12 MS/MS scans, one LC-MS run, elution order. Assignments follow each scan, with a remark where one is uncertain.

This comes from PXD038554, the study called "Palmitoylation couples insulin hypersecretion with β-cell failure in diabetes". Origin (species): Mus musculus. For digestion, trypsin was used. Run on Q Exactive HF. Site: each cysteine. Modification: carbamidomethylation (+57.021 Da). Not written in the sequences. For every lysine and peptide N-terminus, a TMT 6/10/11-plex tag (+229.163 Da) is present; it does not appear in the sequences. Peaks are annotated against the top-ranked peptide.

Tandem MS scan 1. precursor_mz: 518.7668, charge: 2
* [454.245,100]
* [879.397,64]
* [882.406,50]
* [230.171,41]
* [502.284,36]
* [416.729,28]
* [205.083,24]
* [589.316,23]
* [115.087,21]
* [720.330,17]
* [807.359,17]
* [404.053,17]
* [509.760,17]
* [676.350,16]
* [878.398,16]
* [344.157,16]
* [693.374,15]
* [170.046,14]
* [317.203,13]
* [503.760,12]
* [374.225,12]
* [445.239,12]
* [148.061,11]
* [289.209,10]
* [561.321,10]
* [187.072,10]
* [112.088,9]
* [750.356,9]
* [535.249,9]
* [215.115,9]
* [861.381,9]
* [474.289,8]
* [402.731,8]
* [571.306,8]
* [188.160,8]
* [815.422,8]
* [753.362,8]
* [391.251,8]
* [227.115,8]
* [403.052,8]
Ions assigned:
- 112.088: imm. R-NH3
- 148.061: y1
- 187.072: y2-H2O
- 205.083: y2
- 230.171: tag ion
- 289.209: a1
- 317.203: b1
- 344.157: y3-NH3
- 374.225: b2
- 416.729: b6²⁺
- 445.239: b7²⁺
- 474.289: a3
- 502.284: b3
- 509.760: precursor-H2O²⁺
- 535.249: y5
- 561.321: a4
- 571.306: b4-H2O
- 589.316: b4
- 676.350: b5
- 720.330: y7
- 815.422: b6-NH3
Suggested sequence: SGQSSRGE [99%]
Error: +4.1 ppm | Share of listed intensity explained: 46% | Bond coverage: 7 of 7 | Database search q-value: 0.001 | Organism: Homo sapiens

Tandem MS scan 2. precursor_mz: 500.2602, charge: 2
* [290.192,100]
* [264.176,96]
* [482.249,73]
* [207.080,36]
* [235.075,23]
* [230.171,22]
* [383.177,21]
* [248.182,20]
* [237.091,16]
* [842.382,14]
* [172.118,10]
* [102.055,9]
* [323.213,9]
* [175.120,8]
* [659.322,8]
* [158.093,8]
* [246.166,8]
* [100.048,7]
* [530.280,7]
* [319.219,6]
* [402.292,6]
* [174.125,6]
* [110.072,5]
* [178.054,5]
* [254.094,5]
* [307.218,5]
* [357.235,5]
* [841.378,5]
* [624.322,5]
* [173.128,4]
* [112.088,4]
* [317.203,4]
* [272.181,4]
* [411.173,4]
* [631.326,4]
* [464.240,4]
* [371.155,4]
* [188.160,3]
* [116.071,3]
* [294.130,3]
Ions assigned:
- 112.088: imm. R-NH3
- 158.093: y1-NH3
- 175.120: y1
- 230.171: tag ion
- 317.203: b1
- 624.322: b4
Suggested sequence: SSYGSGGR [65%]

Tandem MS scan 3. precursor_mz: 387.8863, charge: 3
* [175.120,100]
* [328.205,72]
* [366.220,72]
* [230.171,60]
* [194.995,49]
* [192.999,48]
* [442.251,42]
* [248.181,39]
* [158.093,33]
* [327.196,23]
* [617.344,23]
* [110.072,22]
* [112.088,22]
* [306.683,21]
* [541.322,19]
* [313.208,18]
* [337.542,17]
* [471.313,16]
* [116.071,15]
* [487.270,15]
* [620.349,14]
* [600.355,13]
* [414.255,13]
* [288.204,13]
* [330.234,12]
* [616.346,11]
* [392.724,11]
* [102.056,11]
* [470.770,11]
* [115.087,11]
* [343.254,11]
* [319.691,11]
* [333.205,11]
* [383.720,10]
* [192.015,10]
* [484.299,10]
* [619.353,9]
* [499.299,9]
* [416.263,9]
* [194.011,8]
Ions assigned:
- 102.056: imm. E
- 112.088: imm. R-NH3
- 158.093: y1-NH3
- 175.120: y1
- 230.171: tag ion
- 313.208: y2-H2O
- 319.691: y6-NH3²⁺
- 328.205: y6²⁺
- 366.220: precursor-CH4SO³⁺
- 383.720: y7-H2O²⁺
- 392.724: y7²⁺
- 442.251: b2-CH4SO
- 484.299: y4-NH3
- 541.322: y5-NH3
Suggested sequence: M(ox)EPGGLRR picked at isotope +1 [65%]

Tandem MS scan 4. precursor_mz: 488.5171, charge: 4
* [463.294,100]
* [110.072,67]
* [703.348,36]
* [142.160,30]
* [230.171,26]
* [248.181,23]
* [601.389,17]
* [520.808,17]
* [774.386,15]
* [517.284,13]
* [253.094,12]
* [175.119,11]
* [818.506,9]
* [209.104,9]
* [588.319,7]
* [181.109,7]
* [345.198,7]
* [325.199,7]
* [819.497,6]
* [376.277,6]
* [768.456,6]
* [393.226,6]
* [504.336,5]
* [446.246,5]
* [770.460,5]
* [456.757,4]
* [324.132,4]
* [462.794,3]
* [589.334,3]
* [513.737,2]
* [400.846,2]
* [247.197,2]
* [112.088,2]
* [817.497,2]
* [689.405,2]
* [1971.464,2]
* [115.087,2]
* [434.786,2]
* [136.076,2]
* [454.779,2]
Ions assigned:
- 110.072: imm. H
- 112.088: imm. R-NH3
- 181.109: AH-CO internal
- 209.104: AH internal
- 230.171: tag ion
- 253.094: HD internal
- 324.132: DAH internal
- 325.199: PAR internal
- 345.198: b1
- 376.277: y1
- 393.226: y9³⁺
- 446.246: b2
- 454.779: y7-NH3²⁺
- 463.294: y7²⁺
- 504.336: y3
- 513.737: b8²⁺
- 517.284: b3
- 520.808: y8²⁺
- 588.319: b4
- 589.334: y9²⁺
- 601.389: y4
- 703.348: b5
- 774.386: b6
Suggested sequence: DTAADAHDPARPGAK [99%]
Error: +3.5 ppm | Share of listed intensity explained: 77% | Bond coverage: 11 of 14 | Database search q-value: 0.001 | Organism: Bos taurus

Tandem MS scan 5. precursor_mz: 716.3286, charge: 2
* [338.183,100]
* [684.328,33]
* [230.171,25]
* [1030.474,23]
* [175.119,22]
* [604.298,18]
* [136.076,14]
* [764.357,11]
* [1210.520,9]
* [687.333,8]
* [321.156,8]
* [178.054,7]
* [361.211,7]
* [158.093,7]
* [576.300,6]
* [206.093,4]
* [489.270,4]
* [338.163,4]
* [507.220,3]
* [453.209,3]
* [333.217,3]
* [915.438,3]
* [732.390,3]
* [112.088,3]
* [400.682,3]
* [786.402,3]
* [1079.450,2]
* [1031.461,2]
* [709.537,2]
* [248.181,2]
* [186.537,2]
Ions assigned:
- 112.088: imm. R-NH3
- 136.076: imm. Y
- 158.093: y1-NH3
- 175.119: y1
- 230.171: tag ion
- 321.156: y2-NH3
- 333.217: a1
- 338.183: y2
- 361.211: b1
- 453.209: y3
- 489.270: b2
- 576.300: a3
- 604.298: b3
- 684.328: precursor-CH4SO²⁺
- 687.333: b4-CH4SO
- 764.357: y6-CH4SO
- 786.402: b5-CH4SO
- 1030.474: b7-CH4SO
Suggested sequence: MQDM(ox)VEDYR [99%]
Error: +3.7 ppm | Share of listed intensity explained: 87% | Bond coverage: 6 of 8 | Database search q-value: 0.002 | Organism: Homo sapiens

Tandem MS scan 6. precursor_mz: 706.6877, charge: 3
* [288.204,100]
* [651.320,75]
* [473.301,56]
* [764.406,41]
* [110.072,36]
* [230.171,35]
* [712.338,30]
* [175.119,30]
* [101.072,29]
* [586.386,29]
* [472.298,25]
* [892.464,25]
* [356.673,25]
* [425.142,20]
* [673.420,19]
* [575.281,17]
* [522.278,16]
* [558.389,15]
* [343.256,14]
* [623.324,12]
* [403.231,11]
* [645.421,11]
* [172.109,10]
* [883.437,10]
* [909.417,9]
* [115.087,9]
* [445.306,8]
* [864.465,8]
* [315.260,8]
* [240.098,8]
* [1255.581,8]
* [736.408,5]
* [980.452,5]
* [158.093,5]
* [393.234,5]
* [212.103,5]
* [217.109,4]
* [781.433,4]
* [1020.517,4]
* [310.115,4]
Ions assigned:
- 101.072: imm. Q
- 110.072: imm. H
- 158.093: y1-NH3
- 175.119: y1
- 230.171: tag ion
- 288.204: y2
- 310.115: HGD internal
- 356.673: y6²⁺
- 393.234: b1
- 403.231: y3
- 425.142: HGDD internal
- 522.278: b2
- 575.281: y5
- 623.324: a3
- 651.320: b3
- 712.338: y6
- 736.408: a4
- 764.406: b4
- 864.465: a5
- 892.464: b5
- 1020.517: b6
Suggested sequence: YEELQQTAGRHGDDLR picked at isotope +1 [75%]; alternatively YEELQQ(deam)TAGRHGDDLR [15%]

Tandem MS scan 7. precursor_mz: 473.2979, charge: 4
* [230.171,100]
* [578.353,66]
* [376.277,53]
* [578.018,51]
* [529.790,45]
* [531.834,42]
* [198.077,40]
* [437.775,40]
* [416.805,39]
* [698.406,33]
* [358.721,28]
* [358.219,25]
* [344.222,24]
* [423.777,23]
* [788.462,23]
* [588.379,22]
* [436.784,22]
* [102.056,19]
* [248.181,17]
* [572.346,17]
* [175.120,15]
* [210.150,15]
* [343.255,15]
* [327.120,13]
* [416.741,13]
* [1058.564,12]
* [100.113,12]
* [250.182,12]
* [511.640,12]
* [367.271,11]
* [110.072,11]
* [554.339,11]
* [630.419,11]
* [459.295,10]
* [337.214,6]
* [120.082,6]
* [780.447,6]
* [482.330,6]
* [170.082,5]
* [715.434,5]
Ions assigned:
- 102.056: imm. E
- 230.171: tag ion
- 250.182: b2²⁺
- 343.255: b1
- 358.219: b4²⁺
- 367.271: y2²⁺
- 376.277: y1
- 416.805: y3²⁺
- 482.330: b2-NH3
- 529.790: b7²⁺
- 531.834: y5²⁺
- 588.379: y6²⁺
- 698.406: b4-NH3
- 715.434: b4
- 1058.564: b7
Suggested sequence: LRSEIDN(deam)VKK [99%]
Error: +3.7 ppm | Share of listed intensity explained: 47% | Bond coverage: 7 of 9 | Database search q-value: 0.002

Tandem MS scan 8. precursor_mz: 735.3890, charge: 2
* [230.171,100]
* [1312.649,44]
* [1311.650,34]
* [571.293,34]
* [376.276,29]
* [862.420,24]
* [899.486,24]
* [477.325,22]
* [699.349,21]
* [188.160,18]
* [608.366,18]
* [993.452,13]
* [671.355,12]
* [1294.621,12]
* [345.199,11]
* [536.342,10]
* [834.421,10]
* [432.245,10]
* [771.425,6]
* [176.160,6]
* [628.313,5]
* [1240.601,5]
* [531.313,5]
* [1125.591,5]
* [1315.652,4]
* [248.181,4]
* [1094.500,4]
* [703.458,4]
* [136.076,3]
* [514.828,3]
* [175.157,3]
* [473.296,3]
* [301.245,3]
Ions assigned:
- 136.076: imm. Y
- 230.171: tag ion
- 345.199: b1
- 376.276: y1
- 477.325: y2
- 608.366: y3
- 628.313: b4
- 671.355: a5
- 699.349: b5
- 771.425: y4
- 834.421: a6
- 862.420: b6
- 993.452: b7
- 1094.500: b8
- 1125.591: y8
Suggested sequence: DVD(-h2o)SAYMTK [60%]; alternatively DVDS(-h2o)AYMTK [25%]
Organism: Mus musculus

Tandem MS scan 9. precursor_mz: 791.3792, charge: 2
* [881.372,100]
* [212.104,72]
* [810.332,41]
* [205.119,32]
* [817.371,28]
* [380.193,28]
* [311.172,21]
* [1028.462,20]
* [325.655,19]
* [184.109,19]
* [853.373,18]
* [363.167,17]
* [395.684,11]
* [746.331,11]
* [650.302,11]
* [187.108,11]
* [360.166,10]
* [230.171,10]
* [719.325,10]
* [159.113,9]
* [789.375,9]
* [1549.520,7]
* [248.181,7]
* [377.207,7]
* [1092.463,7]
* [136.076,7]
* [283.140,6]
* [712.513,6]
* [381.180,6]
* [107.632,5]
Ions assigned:
- 187.108: y2-H2O
- 205.119: y2
- 230.171: tag ion
- 283.140: APN internal
- 311.172: PNV internal
- 377.207: b1
- 650.302: b4
- 746.331: b5-CH4SO
- 810.332: b5
- 817.371: b6-CH4SO
- 853.373: a6
- 881.372: b6
- 1028.462: b8-CH4SO
- 1092.463: b8
Suggested sequence: M(ox)SGECAPNVSVSV [99%]
Error: +3.9 ppm | Share of listed intensity explained: 57% | Bond coverage: 6 of 12 | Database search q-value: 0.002 | Organism: Homo sapiens

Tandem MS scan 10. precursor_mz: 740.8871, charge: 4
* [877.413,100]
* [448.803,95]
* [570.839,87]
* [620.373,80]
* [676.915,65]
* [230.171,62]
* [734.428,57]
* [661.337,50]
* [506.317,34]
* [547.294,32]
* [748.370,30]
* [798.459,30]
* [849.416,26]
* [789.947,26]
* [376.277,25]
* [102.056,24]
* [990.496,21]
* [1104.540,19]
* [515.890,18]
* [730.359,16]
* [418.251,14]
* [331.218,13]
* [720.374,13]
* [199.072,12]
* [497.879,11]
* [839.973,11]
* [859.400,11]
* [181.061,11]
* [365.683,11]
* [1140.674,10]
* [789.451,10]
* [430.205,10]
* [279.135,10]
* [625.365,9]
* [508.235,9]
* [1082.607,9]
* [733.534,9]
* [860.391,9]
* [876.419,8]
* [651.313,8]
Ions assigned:
- 102.056: imm. E
- 230.171: tag ion
- 331.218: b1
- 376.277: y1
- 418.251: b2
- 448.803: y3²⁺
- 506.317: y4²⁺
- 547.294: b3
- 570.839: y5²⁺
- 620.373: y6²⁺
- 661.337: b4
- 676.915: y7²⁺
- 720.374: a5
- 730.359: b5-H2O
- 733.534: y2
- 734.428: y8²⁺
- 748.370: b5
- 789.451: y9-H2O²⁺
- 789.947: y9-NH3²⁺
- 798.459: y9²⁺
- 849.416: a6
- 859.400: b6-H2O
- 860.391: b6-NH3
- 877.413: b6
- 990.496: b7
- 1104.540: b8
- 1140.674: y5
Suggested sequence: TSQ(deam)NSELNNM(ox)QDLVEDYKK [90%]; alternatively TSQN(deam)SELNNM(ox)QDLVEDYKK [10%]
Error: +4.7 ppm | Share of listed intensity explained: 88% | Bond coverage: 17 of 18 | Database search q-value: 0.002 | Organism: Homo sapiens

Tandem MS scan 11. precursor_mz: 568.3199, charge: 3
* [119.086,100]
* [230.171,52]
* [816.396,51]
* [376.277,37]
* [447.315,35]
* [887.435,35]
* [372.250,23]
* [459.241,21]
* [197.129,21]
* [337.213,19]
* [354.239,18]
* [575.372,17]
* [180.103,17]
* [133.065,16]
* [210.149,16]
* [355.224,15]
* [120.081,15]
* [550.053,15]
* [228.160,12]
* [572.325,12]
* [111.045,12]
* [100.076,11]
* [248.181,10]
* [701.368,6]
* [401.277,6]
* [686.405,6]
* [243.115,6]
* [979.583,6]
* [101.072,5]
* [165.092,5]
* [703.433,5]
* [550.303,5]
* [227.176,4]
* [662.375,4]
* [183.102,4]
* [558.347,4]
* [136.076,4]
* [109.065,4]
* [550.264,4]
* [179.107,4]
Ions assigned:
- 101.072: imm. Q
- 230.171: tag ion
- 376.277: y1
- 447.315: y2
- 459.241: b2
- 558.347: y3-NH3
- 572.325: b3
- 575.372: y3
- 686.405: y4-NH3
- 701.368: b4
- 703.433: y4
- 816.396: b5
- 887.435: b6
Suggested sequence: NDLEDALQQAK [99%]
Error: +4.4 ppm | Share of listed intensity explained: 43% | Bond coverage: 9 of 10 | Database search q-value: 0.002 | Organism: Homo sapiens

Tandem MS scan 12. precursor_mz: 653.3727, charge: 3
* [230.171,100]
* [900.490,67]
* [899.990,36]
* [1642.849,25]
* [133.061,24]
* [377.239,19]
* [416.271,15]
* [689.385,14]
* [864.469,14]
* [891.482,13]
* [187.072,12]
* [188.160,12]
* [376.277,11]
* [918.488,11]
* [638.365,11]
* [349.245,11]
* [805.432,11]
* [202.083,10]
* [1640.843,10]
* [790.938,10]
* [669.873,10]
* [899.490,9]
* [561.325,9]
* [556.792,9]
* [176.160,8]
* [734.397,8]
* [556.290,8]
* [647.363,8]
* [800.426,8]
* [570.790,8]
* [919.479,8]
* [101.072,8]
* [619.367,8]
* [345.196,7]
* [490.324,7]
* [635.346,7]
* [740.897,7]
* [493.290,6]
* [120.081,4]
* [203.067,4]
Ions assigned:
- 120.081: imm. F
- 230.171: tag ion
- 349.245: a1
- 376.277: y1
- 377.239: b1
- 490.324: b2
- 619.367: b3
- 647.363: precursor-NH3³⁺
- 669.873: y7²⁺
- 734.397: y8²⁺
- 790.938: y9²⁺
Suggested sequence: FLEEEAEKM(ox)K picked at isotope +1 [60%]